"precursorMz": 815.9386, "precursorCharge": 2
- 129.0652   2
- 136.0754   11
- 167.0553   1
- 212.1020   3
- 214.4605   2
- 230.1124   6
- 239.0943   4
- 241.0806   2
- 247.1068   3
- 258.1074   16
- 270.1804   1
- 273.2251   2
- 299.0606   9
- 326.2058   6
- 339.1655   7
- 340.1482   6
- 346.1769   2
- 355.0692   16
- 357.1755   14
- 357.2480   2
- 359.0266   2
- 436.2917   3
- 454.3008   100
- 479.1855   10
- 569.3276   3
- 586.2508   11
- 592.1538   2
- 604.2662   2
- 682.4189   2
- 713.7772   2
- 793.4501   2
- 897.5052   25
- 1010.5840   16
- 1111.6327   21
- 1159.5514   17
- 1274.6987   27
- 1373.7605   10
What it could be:
1. QEVYTLSQIDPPIK	0.99
Modified residues: none; Chemical formula: C74H119N17O24; Monoisotopic mass: 1629.8614 Da; Precursor error: +0.8 ppm; Intensity explained: 78%; Backbone bonds with an ion: 8 of 13; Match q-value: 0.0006; Taxon: Paramecium tetraurelia; Neutral mass: 1629.863 Da; Order not shown by the fragments: Q1-E2, S7-I9, P12-K14
Assigned peaks: 357.2480 -> y3; 454.3008 -> y4; 569.3276 -> y5; 897.5052 -> y8; 1010.5840 -> y9; 1111.6327 -> y10; 1274.6987 -> y11; 1373.7605 -> y12; 258.1074 -> b2; 357.1755 -> b3; 436.2917 -> y4-H2O; 793.4501 -> y7-NH3; 241.0806 -> b2-NH3; 339.1655 -> b3-H2O; 340.1482 -> b3-NH3; 1159.5514 -> b10-H2O; 230.1124 -> a2; 136.0754 -> imm(Y)

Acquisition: Organism of origin: Paramecium tetraurelia. The study asks how the Paramecium PiggyMac (Pgm) domesticated transposase and its PgmL partners are targeted during programmed DNA elimination. Proximity labelling proteomes of Pgm and PgmL4a revealed condensin I subunits, and immunoprecipitations of a developmental condensin tested its physical links to the cleavage machinery. Digestion protease: trypsin. Run on timsTOF Pro 2.